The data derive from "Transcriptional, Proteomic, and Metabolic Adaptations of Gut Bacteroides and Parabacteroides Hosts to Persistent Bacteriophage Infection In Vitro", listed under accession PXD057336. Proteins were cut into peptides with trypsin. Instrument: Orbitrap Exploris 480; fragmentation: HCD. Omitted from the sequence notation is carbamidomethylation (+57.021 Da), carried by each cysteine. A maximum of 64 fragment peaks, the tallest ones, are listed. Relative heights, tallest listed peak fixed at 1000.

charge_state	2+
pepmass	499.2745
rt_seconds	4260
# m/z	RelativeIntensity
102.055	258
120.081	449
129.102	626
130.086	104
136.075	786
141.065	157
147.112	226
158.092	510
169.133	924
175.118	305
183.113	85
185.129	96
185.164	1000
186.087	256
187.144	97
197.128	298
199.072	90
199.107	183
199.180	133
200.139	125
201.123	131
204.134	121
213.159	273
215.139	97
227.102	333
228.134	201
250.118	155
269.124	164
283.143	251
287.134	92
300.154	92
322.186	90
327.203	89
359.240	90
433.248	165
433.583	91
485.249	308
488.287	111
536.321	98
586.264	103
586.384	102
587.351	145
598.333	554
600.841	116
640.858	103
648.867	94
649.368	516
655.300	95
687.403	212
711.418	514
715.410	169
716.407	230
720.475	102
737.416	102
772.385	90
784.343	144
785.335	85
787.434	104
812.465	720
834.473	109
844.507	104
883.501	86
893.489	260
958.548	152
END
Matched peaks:
- immonium F, 120.08
- immonium Y, 136.08
- a2, 158.09
- y1, 175.12
- b2, 186.09
- b3-H2O, 269.12
- b3, 287.13
- y2, 322.19
- y7-H2O 2+, 433.25
- y3, 485.25
- y4, 598.33
- y5, 711.42
- y6, 812.47
- y7, 883.50
Ranking:
* NATLLYFR (secure)
Calculated monoisotopic mass: 996.5393 Da
Error: -4.8 ppm
Share of listed intensity explained: 34%
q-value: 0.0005